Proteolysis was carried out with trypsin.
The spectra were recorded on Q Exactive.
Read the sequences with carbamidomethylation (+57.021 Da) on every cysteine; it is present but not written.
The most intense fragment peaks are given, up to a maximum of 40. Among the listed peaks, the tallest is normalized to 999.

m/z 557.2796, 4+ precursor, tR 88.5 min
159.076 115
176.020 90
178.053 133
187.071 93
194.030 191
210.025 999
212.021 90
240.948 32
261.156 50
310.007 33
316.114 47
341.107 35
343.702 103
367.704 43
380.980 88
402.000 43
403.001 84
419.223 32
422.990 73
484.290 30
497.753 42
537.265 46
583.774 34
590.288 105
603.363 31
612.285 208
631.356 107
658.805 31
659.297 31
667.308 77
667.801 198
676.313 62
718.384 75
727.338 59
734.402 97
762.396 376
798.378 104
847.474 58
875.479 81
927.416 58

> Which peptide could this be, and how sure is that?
{"VIRDFMIQGGDFEKGNGTGGK": "near certain"}

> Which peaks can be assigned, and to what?
y3 261.156 | y5 419.223 | b4 484.290 | y10 2+ 497.753 | y12 2+ 583.774 | y7 590.288 | a5 603.363 | y13 2+ 612.285 | b5 631.356 | y14-H2O 2+ 667.308 | y14-NH3 2+ 667.801 | y14 2+ 676.313 | y8 718.384 | a6 734.402 | b6 762.396 | y16 2+ 798.378 | b7 875.479

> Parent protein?
Photosynthetic NDH subunit of lumenal location 5, chloroplastic (PNSL5, Q9ASS6), residues 145 to 165.

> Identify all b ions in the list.
b4, b5, b6 and b7.

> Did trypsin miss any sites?
2 (after R3 and K14).